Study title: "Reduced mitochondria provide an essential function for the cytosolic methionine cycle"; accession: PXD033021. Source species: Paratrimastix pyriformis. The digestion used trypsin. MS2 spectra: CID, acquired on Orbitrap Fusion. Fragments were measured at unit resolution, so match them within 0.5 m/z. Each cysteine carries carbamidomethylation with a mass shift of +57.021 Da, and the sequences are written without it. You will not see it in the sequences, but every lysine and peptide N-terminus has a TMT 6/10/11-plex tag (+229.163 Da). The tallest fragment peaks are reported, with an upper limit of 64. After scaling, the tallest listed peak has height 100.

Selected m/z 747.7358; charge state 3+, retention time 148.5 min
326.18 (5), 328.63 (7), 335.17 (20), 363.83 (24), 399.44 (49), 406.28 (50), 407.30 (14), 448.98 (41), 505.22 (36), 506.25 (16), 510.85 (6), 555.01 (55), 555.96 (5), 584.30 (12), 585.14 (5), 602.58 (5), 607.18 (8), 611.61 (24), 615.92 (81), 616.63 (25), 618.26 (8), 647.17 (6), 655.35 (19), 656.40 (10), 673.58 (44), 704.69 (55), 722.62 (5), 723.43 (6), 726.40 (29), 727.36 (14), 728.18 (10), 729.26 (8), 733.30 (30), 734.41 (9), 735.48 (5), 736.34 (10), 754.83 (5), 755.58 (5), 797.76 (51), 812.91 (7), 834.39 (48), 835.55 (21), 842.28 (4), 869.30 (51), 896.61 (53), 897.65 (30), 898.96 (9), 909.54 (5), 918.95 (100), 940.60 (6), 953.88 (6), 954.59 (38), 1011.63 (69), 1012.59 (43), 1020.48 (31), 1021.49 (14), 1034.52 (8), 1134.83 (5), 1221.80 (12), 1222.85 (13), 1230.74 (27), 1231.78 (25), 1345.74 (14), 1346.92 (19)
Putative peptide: PSVAAAAVDPLWTDIVACR
Match confidence: near certain, 99%
Chemical formula: C97[13C]4H162N25[15N]O29S
Monoisotopic mass: 2240.1826 Da
Matched intensity: 76%
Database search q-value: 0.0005
Source protein: Duf1000 Domain of Thioredoxin-Li 1 (PAPYR_4076, A0ABQ8UNG1)
Position in protein: 607-625
Protein's organism: Paratrimastix pyriformis
Neutral mass: 2240.186 Da
Residues the ladder does not order: P1-A4, A7-V8
Annotation: 335.17 y2 | 363.83 b6++ | 406.28 y3 | 407.30 y3 isotope | 505.22 y4 | 506.25 y4 isotope | 510.85 y8++ | 555.01 b10++ | 584.30 b4 | 585.14 b4 isotope | 602.58 b11-H2O++ | 611.61 b11++ | 615.92 y10++ | 618.26 y5 | 655.35 b5 | 656.40 b5 isotope | 673.58 y11++ | 704.69 b12++ | 726.40 b6 | 727.36 b6 isotope | 733.30 y6 | 734.41 y6 isotope | 754.83 b13++ | 834.39 y7 | 835.55 y7 isotope | 869.30 b15++ | 896.61 b8 | 897.65 b8 isotope | 909.54 b16-H2O++ | 918.95 b16++ | 1011.63 b9 | 1012.59 b9 isotope | 1020.48 y8 | 1021.49 y8 isotope | 1034.52 b18++ | 1221.80 b11 | 1230.74 y10 | 1231.78 y10 isotope | 1345.74 y11